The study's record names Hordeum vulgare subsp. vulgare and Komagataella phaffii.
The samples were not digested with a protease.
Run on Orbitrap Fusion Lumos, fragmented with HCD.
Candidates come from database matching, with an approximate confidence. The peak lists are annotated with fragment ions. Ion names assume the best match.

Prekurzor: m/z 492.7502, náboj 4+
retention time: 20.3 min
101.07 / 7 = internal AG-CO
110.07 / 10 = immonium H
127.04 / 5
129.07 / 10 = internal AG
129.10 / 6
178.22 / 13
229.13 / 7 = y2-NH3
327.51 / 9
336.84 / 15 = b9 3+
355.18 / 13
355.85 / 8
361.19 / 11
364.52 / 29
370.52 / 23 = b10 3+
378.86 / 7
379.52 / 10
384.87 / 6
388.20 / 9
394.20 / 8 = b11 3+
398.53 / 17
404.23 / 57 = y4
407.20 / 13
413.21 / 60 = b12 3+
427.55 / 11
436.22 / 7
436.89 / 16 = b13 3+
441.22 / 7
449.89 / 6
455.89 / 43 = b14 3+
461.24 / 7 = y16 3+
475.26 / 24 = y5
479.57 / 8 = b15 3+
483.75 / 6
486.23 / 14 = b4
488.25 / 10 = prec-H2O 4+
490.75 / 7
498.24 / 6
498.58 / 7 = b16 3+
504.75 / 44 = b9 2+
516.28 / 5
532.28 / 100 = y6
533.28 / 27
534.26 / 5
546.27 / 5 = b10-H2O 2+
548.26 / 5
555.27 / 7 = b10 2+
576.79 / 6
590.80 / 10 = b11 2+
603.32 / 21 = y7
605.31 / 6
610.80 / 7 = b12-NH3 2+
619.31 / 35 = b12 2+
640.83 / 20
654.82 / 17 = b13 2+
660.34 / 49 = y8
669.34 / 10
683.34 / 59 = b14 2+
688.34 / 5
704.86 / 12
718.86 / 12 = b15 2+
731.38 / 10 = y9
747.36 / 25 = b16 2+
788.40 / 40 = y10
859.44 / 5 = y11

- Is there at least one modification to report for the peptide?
  Nope.

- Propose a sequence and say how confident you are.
  1. RAEETRAGHTAGAGAGAGTRA, probability 99%